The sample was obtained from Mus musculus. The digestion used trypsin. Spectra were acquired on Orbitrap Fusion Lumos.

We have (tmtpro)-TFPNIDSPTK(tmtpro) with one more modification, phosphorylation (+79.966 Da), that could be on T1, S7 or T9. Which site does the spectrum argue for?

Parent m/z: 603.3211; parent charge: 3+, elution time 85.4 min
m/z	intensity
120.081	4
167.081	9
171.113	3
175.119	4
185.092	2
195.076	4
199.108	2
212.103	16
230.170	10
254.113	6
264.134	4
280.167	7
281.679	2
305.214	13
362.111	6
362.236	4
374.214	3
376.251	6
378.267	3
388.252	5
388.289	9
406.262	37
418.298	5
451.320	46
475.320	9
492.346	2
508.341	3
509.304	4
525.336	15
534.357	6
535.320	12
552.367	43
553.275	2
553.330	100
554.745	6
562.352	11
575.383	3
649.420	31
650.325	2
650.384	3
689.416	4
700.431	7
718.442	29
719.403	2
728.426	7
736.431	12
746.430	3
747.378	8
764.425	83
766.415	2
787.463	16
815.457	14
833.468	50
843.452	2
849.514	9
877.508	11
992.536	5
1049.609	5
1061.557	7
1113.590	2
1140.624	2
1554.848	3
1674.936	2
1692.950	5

The assignment to S7 agrees with y2+ at 552.367 and y3+ at 649.420, while the assignment to T9 does not. A modification at S7 accounts for b1+ at 406.262, b2+ at 553.330 and b4+ at 764.425, whereas one at T1 does not. Localized to S7: (tmtpro)-TFPNIDS(ph)PTK(tmtpro).

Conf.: 99%
Fragment ions:
* 553.330 = b2+
* 764.425 = b4+
* 833.468 = y5-H3PO4+
* 451.320 = y1+
* 552.367 = y2+
* 406.262 = b1+
* 649.420 = y3+
* 718.442 = y4-H3PO4+
* 212.103 = PN internal
* 525.336 = a2+
* 305.214 = intact tag
* 535.320 = b2-H2O+
* 736.431 = a4+
* 877.508 = b5+
* 849.514 = a5+
* 1061.557 = b7-H3PO4+
* 534.357 = y2-H2O+
* 992.536 = b6+
* 120.081 = imm. F
* 650.384 = b3+
* 171.113 = PT-CO internal
* 378.267 = a1+
* 199.108 = PT internal